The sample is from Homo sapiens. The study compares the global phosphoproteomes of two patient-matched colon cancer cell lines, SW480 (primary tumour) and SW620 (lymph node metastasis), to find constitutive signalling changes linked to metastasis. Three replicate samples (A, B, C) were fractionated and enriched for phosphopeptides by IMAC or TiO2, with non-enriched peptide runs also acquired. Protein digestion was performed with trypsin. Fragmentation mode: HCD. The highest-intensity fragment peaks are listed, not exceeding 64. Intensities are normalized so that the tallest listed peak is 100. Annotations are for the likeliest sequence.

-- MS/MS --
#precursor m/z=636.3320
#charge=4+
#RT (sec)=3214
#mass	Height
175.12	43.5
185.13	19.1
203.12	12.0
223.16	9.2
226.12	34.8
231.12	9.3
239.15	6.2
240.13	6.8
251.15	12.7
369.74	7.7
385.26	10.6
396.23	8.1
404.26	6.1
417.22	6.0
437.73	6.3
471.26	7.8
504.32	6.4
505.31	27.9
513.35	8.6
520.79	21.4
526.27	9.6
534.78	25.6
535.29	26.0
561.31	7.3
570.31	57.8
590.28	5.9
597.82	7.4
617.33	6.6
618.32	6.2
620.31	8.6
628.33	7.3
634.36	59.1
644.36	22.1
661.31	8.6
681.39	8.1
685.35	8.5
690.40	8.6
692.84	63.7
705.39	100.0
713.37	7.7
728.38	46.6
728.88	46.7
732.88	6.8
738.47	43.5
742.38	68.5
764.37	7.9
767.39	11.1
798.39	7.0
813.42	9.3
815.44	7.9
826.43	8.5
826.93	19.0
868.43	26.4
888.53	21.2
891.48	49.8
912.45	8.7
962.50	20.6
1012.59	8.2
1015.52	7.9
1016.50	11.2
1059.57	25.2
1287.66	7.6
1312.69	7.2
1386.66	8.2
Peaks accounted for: {"y1+ +R": 175.12, "y3+ +TK": 404.26, "y4+ +T": 505.31, "y5+ +E": 634.36, "y6+ +A": 705.39, "y7+ +W": 891.48, "y8+ +A": 962.50, "y9+ +P": 1059.57, "b8++": 534.78, "b9++ +A": 570.31, "b12++ +MGG": 692.84, "b13++ +V": 742.38, "b15++ +PA": 826.43, "y5-NH3+": 617.33, "y7-NH3++": 437.73, "y12-NH3++": 628.33, "y14-H2O++": 728.88, "b8-NH3++": 526.27, "b9-H2O++": 561.31, "b8++ isotope": 535.29}
Best hit: RLKEEFQHAMGGVPAWAETTKR
Confidence: 99%
PTMs: none; Molecular formula: C112H176N34O32S; Monoisotopic mass: 2541.2911 Da; Precursor mass error: +3.1 ppm; Intensity explained: 55%; Measured neutral mass: 2541.299 Da